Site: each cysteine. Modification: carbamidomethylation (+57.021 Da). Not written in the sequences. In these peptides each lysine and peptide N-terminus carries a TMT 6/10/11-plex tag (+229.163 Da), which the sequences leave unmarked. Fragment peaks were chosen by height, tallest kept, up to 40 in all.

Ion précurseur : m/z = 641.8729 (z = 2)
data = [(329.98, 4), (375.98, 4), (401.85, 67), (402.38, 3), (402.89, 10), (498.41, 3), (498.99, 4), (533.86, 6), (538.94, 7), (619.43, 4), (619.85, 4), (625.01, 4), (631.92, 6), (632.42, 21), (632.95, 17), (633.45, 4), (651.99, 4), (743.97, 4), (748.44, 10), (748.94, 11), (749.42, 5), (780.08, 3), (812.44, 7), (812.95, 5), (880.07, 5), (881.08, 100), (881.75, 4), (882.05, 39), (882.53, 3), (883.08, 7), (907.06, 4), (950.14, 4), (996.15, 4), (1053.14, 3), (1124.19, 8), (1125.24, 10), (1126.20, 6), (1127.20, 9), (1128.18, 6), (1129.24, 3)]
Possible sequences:
1) GN(+0.98)TQIYK, probability 55%
Fragment assignments: 375.98 y1; 401.85 b2; 538.94 y2; 632.42 parent-H2O++; 651.99 y3; 743.97 b5; 780.08 y4; 881.08 y5; 907.06 b6; 996.15 y6

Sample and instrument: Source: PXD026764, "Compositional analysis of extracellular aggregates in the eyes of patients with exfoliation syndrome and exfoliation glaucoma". The specimen is from Homo sapiens. Sample conditions: material: lens capsule; fraction: 21% acetonitrile elution step. The digestion used trypsin. The mass spectrometer used was Orbitrap Fusion, with CID as the fragmentation method. Fragment masses are of low resolution, good to about 0.5 m/z.